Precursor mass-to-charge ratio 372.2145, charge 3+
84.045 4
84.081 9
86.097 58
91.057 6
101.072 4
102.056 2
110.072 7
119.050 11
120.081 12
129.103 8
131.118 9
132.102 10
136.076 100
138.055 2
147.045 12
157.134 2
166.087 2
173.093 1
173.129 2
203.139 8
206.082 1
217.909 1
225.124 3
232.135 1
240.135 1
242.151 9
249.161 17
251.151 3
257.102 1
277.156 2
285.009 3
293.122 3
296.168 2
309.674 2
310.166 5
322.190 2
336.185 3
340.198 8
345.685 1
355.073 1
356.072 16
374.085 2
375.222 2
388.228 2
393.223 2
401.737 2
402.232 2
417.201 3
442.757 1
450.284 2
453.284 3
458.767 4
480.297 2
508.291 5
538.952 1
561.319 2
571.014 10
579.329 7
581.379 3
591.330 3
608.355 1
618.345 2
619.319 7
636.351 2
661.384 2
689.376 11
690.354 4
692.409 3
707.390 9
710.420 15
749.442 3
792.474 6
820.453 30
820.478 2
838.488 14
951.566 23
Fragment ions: {"132.102": "y1 +L", "203.139": "y2 +A", "340.198": "y3 +H", "453.284": "y4 +L", "581.379": "y5 +K", "710.420": "y6 +E", "838.488": "y7 +Q", "951.566": "y8 +L", "277.156": "b2 +YL", "388.228": "b6^2", "322.190": "y3-H2O", "692.409": "y6-H2O", "820.478": "y7-H2O", "249.161": "a2", "242.151": "int(LQ)", "251.151": "int(LH)", "450.284": "int(KLHA)", "508.291": "int(EKLH)", "84.045": "imm(E-H2O)", "84.081": "imm(K-NH3)", "86.097": "imm(L/I)", "101.072": "imm(Q)", "102.056": "imm(E)", "110.072": "imm(H)", "136.076": "imm(Y)"}
Suggested sequence: YLQEKLHAL
ID confidence: confident, 99%
Mods: none
Chemical formula: C52H83N13O14
Monoisotopic mass: 1113.6182 Da
Share of listed intensity explained: 58%
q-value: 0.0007
Protein: Centrosomal protein of 290 kDa (CEP290, O15078)
Residues: 2024-2032
Protein's organism: Homo sapiens
Neutral mass: 1113.622 Da

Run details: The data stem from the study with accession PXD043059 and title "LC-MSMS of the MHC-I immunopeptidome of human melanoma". The sample derives from Homo sapiens. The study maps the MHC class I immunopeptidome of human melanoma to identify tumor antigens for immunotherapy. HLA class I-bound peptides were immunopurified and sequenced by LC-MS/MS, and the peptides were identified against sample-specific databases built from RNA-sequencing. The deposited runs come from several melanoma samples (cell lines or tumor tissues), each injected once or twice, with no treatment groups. Sample conditions: extract: MHC class I immunoprecipitated peptides. The peptides went into the measurement without being digested by a protease. The mass spectrometer used for acquisition was orbitrap.